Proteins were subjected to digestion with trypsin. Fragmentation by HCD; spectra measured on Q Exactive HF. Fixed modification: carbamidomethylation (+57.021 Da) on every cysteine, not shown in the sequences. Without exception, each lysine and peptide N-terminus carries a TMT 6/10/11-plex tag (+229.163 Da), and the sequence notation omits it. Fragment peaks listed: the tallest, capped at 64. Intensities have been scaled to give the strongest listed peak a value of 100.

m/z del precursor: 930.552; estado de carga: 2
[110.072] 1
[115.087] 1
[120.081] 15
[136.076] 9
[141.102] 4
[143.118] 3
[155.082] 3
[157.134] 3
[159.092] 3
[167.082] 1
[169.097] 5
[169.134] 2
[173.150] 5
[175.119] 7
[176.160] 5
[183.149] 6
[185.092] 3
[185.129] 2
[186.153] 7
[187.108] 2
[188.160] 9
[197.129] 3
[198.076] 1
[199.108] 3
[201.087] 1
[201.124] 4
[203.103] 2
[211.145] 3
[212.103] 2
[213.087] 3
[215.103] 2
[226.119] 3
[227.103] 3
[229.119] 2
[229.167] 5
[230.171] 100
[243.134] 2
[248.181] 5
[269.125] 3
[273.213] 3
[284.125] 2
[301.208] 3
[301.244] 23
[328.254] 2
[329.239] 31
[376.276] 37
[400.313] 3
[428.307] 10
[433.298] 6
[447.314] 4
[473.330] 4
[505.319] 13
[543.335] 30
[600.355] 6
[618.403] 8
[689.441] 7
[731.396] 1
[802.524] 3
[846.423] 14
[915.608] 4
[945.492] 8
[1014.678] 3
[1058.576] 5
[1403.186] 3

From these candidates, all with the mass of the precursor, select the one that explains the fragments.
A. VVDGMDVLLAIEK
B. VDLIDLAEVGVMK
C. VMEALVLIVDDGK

A
Matched b and y ions stand at 15 for A, 2 for B and 3 for C.

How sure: confident
Identified fragments:
ion	m/z
int LA-CO	157.13
int LA	185.13
int VD-CO	187.11
int VD	215.10
intact tag	230.17
int IE	243.13
a1+	301.24
b1+	329.24
y1+	376.28
a2+	400.31
b2+	428.31
y2+	505.32
b3+	543.34
b4+	600.36
y3+	618.40
y4+	689.44
b5+	731.40
y5+	802.52
b6+	846.42
y6+	915.61
b7+	945.49
y7+	1014.68
b8+	1058.58